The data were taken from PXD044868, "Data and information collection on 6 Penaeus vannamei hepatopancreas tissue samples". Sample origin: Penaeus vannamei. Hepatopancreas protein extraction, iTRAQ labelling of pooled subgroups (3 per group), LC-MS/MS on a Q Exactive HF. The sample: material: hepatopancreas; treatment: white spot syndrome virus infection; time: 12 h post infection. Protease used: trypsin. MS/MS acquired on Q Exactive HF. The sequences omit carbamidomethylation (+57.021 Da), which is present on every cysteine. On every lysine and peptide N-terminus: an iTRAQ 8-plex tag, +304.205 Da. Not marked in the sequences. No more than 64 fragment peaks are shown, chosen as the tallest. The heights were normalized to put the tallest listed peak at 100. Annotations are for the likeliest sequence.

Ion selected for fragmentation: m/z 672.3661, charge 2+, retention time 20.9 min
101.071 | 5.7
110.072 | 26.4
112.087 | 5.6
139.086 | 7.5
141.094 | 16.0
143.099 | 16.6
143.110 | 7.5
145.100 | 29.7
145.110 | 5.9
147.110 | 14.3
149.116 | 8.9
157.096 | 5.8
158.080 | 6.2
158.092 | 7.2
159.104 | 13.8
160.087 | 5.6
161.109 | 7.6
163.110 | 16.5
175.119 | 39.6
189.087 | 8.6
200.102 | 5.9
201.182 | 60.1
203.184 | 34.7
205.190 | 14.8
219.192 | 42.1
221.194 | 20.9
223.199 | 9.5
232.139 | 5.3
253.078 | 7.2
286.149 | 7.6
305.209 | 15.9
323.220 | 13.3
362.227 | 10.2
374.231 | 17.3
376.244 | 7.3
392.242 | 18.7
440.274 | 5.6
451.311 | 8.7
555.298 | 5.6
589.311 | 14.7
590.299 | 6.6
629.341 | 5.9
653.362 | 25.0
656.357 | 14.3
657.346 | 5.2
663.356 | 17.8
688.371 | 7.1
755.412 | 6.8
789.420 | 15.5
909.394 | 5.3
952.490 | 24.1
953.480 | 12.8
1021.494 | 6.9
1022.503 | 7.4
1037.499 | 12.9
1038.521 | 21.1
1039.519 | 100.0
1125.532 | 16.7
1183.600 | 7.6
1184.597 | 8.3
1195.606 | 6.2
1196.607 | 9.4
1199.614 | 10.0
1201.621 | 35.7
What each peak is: [(175.119, "y1"), (589.311, "y5"), (688.371, "y6"), (789.420, "y7"), (952.490, "y8"), (392.242, "b1"), (555.298, "b2"), (656.357, "b3"), (755.412, "b4"), (158.092, "y1-NH3"), (286.149, "y2-NH3"), (953.480, "b6-NH3"), (663.356, "p-H2O²⁺"), (101.071, "imm(Q)"), (112.087, "imm(R-NH3)"), (305.209, "cleaved tag")]
Sequences that fit:
- SYTVSQAQR	0.99
Mods: only the fixed ones
Elemental formula: C50[13C]7H94N17[15N]O19
Calculated monoisotopic mass: 1342.7148 Da
Mass error: +2.1 ppm
Matched intensity: 23%
Cleavages seen: 5 of 8
From protein: Putative hemocytin (C7M84_019118, A0A3R7P7D5)
Organism: Penaeus vannamei
Neutral mass: 1342.718 Da
Cleavage: one end was not made by the enzyme